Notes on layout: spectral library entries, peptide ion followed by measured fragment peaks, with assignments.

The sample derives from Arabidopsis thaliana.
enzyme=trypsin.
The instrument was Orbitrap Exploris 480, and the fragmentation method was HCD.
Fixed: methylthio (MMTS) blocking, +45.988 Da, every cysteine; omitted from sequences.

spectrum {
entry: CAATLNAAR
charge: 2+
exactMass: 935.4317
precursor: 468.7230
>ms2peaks
122.010 18.0 "a(1)", 143.082 3.5 "internal-AA", 145.043 38.1, 145.098 6.4 "internal-AT-CO", 158.093 3.3 "y(1)-NH3", 173.038 7.1, 173.093 8.7 "internal-AT", 175.119 15.1 "y(1)",
176.020 3.5, 187.145 8.0 "internal-TL-CO", 193.047 85.7 "a(2)", 204.015 2.5, 215.140 3.3 "internal-TL", 221.042 77.9 "b(2)", 229.130 3.0 "y(2)-NH3", 246.157 6.5 "y(2)",
247.057 4.2, 268.166 3.3, 272.664 2.5 "y(5)++", 292.079 12.5 "b(3)", 314.183 2.5 "y(6)-H2O++", 317.194 10.8 "y(3)", 349.702 9.2 "y(7)-H2O++", 375.116 6.3 "b(4)-H2O",
385.221 4.3 "y(8)-H2O++", 393.127 4.0 "b(4)", 414.210 7.1 "y(4)-NH3", 431.237 52.1 "y(4)", 527.295 2.8 "y(5)-NH3", 544.321 59.5 "y(5)", 601.342 2.5, 627.358 3.5 "y(6)-H2O",
628.345 2.6 "y(6)-NH3", 645.369 75.8 "y(6)", 655.357 3.1, 698.396 13.0 "y(7)-H2O", 699.390 5.2, 716.406 100.0 "y(7)", 769.432 2.8 "y(8)-H2O", 787.443 12.5 "y(8)"
}
Probability: 0.99

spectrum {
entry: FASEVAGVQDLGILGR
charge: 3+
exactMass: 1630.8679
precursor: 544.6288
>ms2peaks
120.081 55.6 "imm F", 129.066 15.7 "internal-AG", 129.103 24.0, 143.118 33.3 "internal-VA-CO", 147.113 12.3, 168.632 11.9, 171.113 20.4 "internal-VA", 191.119 17.3 "a(2)",
200.104 16.0, 219.114 15.5 "b(2)", 227.287 39.7, 227.303 65.9, 229.121 12.5 "internal-EV", 232.142 13.7 "y(2)", 244.093 24.1 "internal-QD", 286.141 18.9 "internal-DLG",
316.151 12.6 "internal-SEV", 328.197 11.5 "y(3)-NH3", 345.225 32.7 "y(3)", 357.177 10.1 "internal-QDL", 371.194 11.9, 399.225 10.9 "internal-DLGI", 427.250 16.7 "y(8)-H2O++", 452.619 10.8,
458.309 18.4 "y(4)", 470.263 16.0, 471.222 10.6, 515.331 100.0 "y(5)", 534.255 10.0 "b(5)", 592.277 15.9, 628.415 52.2 "y(6)", 662.317 16.5 "b(7)",
731.372 11.3, 743.445 36.6 "y(7)", 820.954 9.9, 835.413 11.3, 854.479 11.8 "y(8)-NH3", 871.498 18.9 "y(8)", 965.943 10.0, 1531.651 11.9
}
Probability: 0.99

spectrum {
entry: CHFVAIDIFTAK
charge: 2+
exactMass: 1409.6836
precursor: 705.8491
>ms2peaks
120.081 39.0 "imm F", 129.102 19.4 "y(1)-H2O", 130.087 6.4 "y(1)-NH3", 136.076 6.4, 147.113 13.6 "y(1)", 166.061 10.2, 175.120 5.5, 185.166 6.3,
191.070 12.9, 207.089 5.8, 213.160 7.2, 218.151 8.1 "y(2)", 227.300 19.6, 239.060 10.1, 244.094 9.0, 259.069 17.4 "a(2)",
287.064 100.0 "b(2)", 300.157 5.6 "internal-AID", 319.198 15.4 "y(3)", 329.183 6.1, 399.225 5.5 "internal-VAID", 434.132 56.7 "b(3)", 466.266 13.4 "y(4)", 533.203 10.7 "b(4)",
534.253 11.1, 546.294 5.9, 579.352 12.0 "y(5)", 604.239 7.4 "b(5)", 631.352 5.1 "y(11)++", 647.338 8.8, 648.851 5.1, 694.380 8.0 "y(6)",
807.465 8.4 "y(7)", 832.348 13.3 "b(7)", 878.504 19.5 "y(8)", 901.989 5.4, 945.432 9.2 "b(8)", 977.568 20.1 "y(9)", 1046.567 25.6, 1124.635 25.8 "y(10)"
}
Probability: 0.99

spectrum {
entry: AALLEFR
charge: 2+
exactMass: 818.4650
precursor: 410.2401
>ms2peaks
120.081 10.2 "imm F", 122.010 3.6, 129.103 6.8, 130.066 2.2, 130.087 6.4, 136.076 2.7, 143.082 33.6 "b(2)", 147.113 7.1,
157.134 13.3 "internal-AL-CO", 158.093 7.5 "y(1)-NH3", 175.119 14.5 "y(1)", 185.129 4.2 "internal-AL", 190.099 1.9, 199.181 21.9 "internal-LL-CO", 211.145 5.7, 227.176 7.1 "internal-LL",
227.293 11.9, 231.114 1.8, 243.135 3.9 "internal-LE", 256.166 12.4 "b(3)", 258.146 2.6, 276.157 2.3, 305.162 9.7 "y(2)-NH3", 322.164 2.5,
322.188 47.2 "y(2)", 339.203 1.9 "y(5)++", 354.136 2.0, 390.244 1.7, 416.194 3.4, 433.221 6.8 "y(3)-H2O", 434.205 3.0 "y(3)-NH3", 451.231 57.9 "y(3)",
490.212 2.0, 503.330 2.4, 547.289 2.6 "y(4)-NH3", 564.316 100.0 "y(4)", 574.299 1.7, 677.400 72.5 "y(5)", 722.154 1.8, 748.437 18.2 "y(6)"
}
Probability: 0.99